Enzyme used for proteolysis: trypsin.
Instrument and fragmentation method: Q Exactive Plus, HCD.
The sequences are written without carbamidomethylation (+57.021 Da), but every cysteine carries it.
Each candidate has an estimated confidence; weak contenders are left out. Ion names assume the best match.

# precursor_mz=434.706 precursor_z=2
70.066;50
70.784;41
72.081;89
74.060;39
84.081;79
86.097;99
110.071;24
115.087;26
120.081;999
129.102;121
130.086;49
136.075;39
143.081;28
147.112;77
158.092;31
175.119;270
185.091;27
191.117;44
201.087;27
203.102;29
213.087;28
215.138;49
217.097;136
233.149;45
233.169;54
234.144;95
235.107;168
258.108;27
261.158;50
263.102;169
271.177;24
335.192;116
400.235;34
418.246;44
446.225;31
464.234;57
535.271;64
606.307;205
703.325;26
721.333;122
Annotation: y1 +K (147.112); y2 +S (234.144); y3 +T (335.192); y4 +E (464.234); y5 +A (535.271); y6 +A (606.307); y7 +N[Deamidated] (721.333); b2 +FN[Deamidated] (263.102); y1-18 (129.102); y1-17 (130.086); y4-18 (446.225); y7-18 (703.325); a2 (235.107); internal-AA-28 (115.087); internal-AA (143.081); internal-AE (201.087); internal-N[Deamidated]AA (258.108); T immonium (74.060); K-17 immonium (84.081); F immonium (120.081)
Candidates, best first:
1. FN[Deamidated]AAETSK - very strong
Mods: deamidation on N2
Chemical formula: C37H57N9O15
Monoisotopic mass: 867.3974 Da
Share of listed intensity explained: 68%
Bond coverage: 7 of 7
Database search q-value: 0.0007
Neutral mass: 867.397 Da